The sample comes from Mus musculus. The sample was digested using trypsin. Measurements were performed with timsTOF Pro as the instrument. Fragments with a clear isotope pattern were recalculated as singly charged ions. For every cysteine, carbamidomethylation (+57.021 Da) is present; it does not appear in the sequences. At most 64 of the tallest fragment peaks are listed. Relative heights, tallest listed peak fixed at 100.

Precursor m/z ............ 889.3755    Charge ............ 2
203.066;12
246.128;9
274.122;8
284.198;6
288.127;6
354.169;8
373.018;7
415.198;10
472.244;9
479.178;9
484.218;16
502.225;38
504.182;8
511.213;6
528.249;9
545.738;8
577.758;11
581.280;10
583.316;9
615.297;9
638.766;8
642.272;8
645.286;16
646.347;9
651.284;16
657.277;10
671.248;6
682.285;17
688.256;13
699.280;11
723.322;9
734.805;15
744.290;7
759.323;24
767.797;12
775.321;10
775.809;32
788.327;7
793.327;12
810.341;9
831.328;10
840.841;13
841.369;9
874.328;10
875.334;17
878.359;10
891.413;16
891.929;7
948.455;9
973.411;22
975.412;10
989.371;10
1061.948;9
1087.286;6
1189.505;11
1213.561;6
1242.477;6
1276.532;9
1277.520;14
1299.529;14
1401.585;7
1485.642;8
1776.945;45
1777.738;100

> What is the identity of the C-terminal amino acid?
Arginine, written R.

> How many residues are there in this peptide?
15 amino acid residues.

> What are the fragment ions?
645.286 y5 | 759.323 y6 | 973.411 y8 | 1189.505 y10 | 1276.532 y11 | 638.766 y11^2 | 682.285 y12^2 | 775.321 y13^2 | 415.198 b3 | 502.225 b4 | 581.280 y5-CH4SO | 1485.642 y13-CH4SO | 831.328 y14-NH3^2 | 484.218 b4-H2O | 793.327 b14-H2O^2 | 1777.738 parent

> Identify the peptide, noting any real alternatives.
VEWSSDTVDNEHM[Oxidation]GR
Est. probability: 99%

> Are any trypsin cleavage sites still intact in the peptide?
None present.

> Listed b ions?
b3 and b4.

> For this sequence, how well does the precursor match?
Theoretical m/z 889.3759; mass error -0.5 ppm.

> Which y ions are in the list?
y5, y6, y8, y10, y11, y12 and y13.